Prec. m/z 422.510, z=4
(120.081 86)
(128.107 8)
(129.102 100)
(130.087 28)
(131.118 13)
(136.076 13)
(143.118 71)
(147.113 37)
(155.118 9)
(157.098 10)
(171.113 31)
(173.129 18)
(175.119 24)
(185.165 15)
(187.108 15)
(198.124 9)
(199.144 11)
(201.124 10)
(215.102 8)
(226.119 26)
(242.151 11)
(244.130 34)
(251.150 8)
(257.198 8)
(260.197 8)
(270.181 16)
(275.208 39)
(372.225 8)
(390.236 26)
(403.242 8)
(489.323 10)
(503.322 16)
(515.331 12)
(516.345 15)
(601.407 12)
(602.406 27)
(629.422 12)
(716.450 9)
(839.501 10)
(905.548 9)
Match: VGLVAVDKGVFVLN[Deamidated]KK (99%)
PTMs: deamidation on N14
Formula: C79H135N19O21
Share of listed intensity explained: 66%
From protein: Complement C3 (C3, Q2UVX4)
Residues: 591-606
Neutral mass: 1686.011 Da
Order not fixed by the main ion series: V1-G2, V4-K8, V10-V12
Interpreted peaks: 120.081 F immonium; 129.102 a2; 130.087 y1-NH3; 143.118 internal GL-CO; 147.113 y1; 157.098 b2; 171.113 internal GL; 187.108 y3-NH3 2+; 215.102 internal VD; 244.130 internal DK; 257.198 y2-H2O; 270.181 b3; 275.208 y2; 372.225 y3-H2O; 390.236 y3; 503.322 y4; 839.501 b9; 905.548 y8

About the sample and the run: The sample was prepared from Treponema denticola ATCC 35405. Conditions of this sample: strain: ATCC 35405. The enzyme used for digestion was trypsin. Recorded with HCD fragmentation (instrument: Q Exactive).